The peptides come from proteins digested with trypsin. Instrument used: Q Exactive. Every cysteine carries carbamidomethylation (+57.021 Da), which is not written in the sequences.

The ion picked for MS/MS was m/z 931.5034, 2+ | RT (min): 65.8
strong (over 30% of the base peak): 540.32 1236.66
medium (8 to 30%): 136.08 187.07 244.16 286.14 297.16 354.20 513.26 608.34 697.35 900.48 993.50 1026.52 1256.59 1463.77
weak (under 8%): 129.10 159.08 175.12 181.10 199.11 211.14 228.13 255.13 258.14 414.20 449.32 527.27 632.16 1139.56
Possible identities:
1. GEVLGGLPLTQEQPAQPK | 0.90
Mods: none | Formula: C82H136N22O27 | Explained intensity: 71% | Bond coverage: 8 of 17 | Order not fixed by the main ion series: G1-E2, P8-L9, T10-Q13, P14-Q16, P17-K18
Labelled peaks: 129.10 = y1-H2O | 159.08 = a2 | 187.07 = b2 | 211.14 = int. LP | 228.13 = int. LGG | 244.16 = y2 | 258.14 = a3 | 286.14 = b3 | 297.16 = int. QPA | 513.26 = b6 | 540.32 = y5 | 608.34 = b7-H2O | 697.35 = int. PLTQEQ | 1026.52 = y9 | 1236.66 = y11 | 1463.77 = y14